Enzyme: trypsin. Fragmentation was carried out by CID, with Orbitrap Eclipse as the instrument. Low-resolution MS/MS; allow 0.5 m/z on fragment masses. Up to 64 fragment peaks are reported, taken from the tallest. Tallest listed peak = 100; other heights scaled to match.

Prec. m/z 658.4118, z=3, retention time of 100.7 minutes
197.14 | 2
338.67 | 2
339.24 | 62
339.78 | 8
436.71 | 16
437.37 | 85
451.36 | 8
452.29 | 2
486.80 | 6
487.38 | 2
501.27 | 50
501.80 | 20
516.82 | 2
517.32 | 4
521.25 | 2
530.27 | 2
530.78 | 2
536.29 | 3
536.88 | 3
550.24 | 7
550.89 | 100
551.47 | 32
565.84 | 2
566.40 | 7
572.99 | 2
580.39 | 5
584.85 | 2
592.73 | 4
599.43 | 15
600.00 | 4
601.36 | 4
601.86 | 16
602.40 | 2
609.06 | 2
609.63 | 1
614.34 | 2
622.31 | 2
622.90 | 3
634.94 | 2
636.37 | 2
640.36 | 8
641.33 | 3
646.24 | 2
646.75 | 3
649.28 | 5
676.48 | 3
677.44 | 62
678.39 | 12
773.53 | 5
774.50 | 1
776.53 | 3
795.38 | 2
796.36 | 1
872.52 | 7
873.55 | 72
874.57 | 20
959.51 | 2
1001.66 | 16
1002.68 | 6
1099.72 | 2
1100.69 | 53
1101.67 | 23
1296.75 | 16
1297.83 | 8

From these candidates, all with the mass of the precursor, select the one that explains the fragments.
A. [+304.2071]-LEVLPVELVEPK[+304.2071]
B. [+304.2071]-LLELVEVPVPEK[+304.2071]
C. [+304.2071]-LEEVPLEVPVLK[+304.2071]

B ([+304.2071]-LLELVEVPVPEK[+304.2071]). Ion matches (b and y): 6 for A, 15 for B and 8 for C.

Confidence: confident, 99%
Annotated peaks: y_3++ = 339.24; b_5++ = 436.71; y_5++ = 437.37; y_1 = 451.36; y_1 isotope = 452.29; y_6++ = 486.80; b_6++ = 501.27; b_7++ = 550.89; y_7++ = 551.47; y_2 = 580.39; b_8++ = 599.43; y_8++ = 601.36; b_9-H2O++ or b_9-NH3++ = 640.36; y_3 = 677.44; y_3 isotope = 678.39; b_4 = 773.53; b_4 isotope = 774.50; y_4 = 776.53; b_5 = 872.52; y_5 = 873.55; y_5 isotope = 874.57; b_6 = 1001.66; b_6 isotope = 1002.68; b_7 = 1100.69; b_9 or y_9-NH3 = 1296.75